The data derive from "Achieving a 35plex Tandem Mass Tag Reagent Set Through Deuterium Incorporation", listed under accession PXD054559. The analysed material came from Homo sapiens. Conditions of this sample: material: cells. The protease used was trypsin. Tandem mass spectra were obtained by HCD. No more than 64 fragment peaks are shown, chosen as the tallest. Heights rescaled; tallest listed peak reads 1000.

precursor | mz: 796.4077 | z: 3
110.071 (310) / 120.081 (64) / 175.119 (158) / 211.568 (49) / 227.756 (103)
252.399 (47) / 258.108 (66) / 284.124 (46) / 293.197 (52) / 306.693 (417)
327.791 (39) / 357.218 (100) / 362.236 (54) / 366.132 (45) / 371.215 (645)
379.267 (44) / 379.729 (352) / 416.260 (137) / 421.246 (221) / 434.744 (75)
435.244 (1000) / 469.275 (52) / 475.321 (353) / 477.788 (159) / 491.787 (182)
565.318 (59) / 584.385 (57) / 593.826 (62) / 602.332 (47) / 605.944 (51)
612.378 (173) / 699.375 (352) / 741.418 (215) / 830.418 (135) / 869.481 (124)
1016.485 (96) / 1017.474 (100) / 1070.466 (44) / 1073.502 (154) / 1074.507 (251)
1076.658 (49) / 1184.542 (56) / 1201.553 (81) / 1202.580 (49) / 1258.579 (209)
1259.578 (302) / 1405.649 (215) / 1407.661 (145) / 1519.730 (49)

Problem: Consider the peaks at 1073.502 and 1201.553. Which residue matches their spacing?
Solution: Gap: 128.051 | Match: glutamine (Q) | Residue mass: 128.059

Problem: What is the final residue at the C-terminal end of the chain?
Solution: Arginine, written R.

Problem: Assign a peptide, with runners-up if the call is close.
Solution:
1. [TMTpro]-GLHEQIFGQGGEMPGEAAVR: 0.99

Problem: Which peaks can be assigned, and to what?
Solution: {"y1": 175.119, "y4": 416.260, "y6": 602.332, "y7": 699.375, "y8": 830.418, "y10": 1016.485, "y11": 1073.502, "y12": 1201.553, "y13": 1258.579, "y14": 1405.649, "b1": 362.236, "b2": 475.321, "b3": 612.378, "b3(2+)": 306.693, "b4": 741.418, "b4(2+)": 371.215, "b5": 869.481, "b5(2+)": 435.244, "b6(2+)": 491.787, "b7(2+)": 565.318, "b8(2+)": 593.826, "y12-17": 1184.542, "a3": 584.385, "internal-EQ": 258.108, "internal-PGE": 284.124, "Imm-H": 110.071, "Imm-F": 120.081, "y13 iso1": 1259.578}